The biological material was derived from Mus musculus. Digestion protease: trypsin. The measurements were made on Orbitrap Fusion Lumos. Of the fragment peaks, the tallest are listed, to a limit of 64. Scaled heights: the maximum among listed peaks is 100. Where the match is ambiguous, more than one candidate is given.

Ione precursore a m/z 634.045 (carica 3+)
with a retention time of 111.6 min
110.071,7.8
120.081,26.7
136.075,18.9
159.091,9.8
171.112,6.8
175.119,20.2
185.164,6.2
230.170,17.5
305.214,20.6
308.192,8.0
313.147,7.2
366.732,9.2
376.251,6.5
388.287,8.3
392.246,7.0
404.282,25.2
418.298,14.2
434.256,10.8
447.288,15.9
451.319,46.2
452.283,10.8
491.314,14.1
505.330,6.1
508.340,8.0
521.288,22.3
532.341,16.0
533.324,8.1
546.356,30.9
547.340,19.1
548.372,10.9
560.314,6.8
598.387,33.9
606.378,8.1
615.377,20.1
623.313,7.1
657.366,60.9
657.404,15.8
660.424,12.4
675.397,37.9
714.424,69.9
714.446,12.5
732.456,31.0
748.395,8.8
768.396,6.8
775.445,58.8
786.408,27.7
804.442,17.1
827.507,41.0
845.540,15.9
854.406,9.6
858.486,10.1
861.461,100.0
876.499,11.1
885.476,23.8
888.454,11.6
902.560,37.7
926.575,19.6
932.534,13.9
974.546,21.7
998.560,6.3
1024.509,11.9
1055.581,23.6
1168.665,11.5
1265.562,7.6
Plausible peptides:
1. (tmtpro)-VQTVLGLVEPSQLGR	firm, 99%
PTMs: a TMTpro tag on the N-terminus
Calculated mass: 1899.1114 Da
Backbone bonds with an ion: 10 of 14
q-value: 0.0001
Taxon: Mus musculus
Measured neutral mass: 1899.113 Da
Residues the ladder does not order: T3-V4, S11-G14
Fragment assignments:
110.071,7.8 n/a
120.081,26.7 n/a
136.075,18.9 n/a
159.091,9.8 n/a
171.112,6.8 n/a
175.119,20.2 y1
185.164,6.2 n/a
230.170,17.5 n/a
305.214,20.6 whole tag
308.192,8.0 n/a
313.147,7.2 PSQ internal
366.732,9.2 n/a
376.251,6.5 n/a
388.287,8.3 n/a
392.246,7.0 n/a
404.282,25.2 b1
418.298,14.2 n/a
434.256,10.8 n/a
447.288,15.9 n/a
451.319,46.2 n/a
452.283,10.8 n/a
491.314,14.1 n/a
505.330,6.1 n/a
508.340,8.0 n/a
521.288,22.3 n/a
532.341,16.0 b2
533.324,8.1 n/a
546.356,30.9 n/a
547.340,19.1 n/a
548.372,10.9 n/a
560.314,6.8 y5
598.387,33.9 n/a
606.378,8.1 n/a
615.377,20.1 b3-18
623.313,7.1 n/a
657.366,60.9 y6
657.404,15.8 n/a
660.424,12.4 n/a
675.397,37.9 n/a
714.424,69.9 n/a
714.446,12.5 b4-18
732.456,31.0 b4
748.395,8.8 n/a
768.396,6.8 y7-18
775.445,58.8 n/a
786.408,27.7 y7
804.442,17.1 n/a
827.507,41.0 n/a
845.540,15.9 b5
854.406,9.6 n/a
858.486,10.1 n/a
861.461,100.0 n/a
876.499,11.1 n/a
885.476,23.8 y8
888.454,11.6 n/a
902.560,37.7 b6
926.575,19.6 n/a
932.534,13.9 n/a
974.546,21.7 n/a
998.560,6.3 y9
1024.509,11.9 n/a
1055.581,23.6 y10
1168.665,11.5 y11
1265.562,7.6 n/a